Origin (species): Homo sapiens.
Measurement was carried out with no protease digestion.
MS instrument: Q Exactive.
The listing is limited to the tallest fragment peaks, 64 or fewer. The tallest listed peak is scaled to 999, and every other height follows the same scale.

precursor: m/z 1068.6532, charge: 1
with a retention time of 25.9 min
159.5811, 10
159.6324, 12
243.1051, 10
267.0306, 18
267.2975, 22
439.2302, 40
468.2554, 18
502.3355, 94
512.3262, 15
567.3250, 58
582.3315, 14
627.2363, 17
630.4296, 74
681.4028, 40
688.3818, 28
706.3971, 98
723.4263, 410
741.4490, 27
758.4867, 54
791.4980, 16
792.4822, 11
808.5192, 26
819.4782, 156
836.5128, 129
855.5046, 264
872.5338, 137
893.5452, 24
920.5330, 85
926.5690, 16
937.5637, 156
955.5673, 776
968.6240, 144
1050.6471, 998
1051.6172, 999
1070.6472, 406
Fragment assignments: 502.3355: y(4), 630.4296: y(5), 758.4867: y(6), 872.5338: y(7), 439.2302: b(4), 567.3250: b(5), 723.4263: b(6), 836.5128: b(7), 937.5637: b(8), 855.5046: y(7)-NH3, 706.3971: b(6)-NH3, 819.4782: b(7)-NH3, 920.5330: b(8)-NH3, 808.5192: a(7), 1050.6471: parent-H2O, 1051.6172: parent-NH3, 468.2554: int(PNQK)
Interpretation: VPNQKRLTL (99%)
Molecular formula: C47H85N15O13 | Theoretical neutral mass: 1067.6451 Da | Cleavages seen: 7 of 8 | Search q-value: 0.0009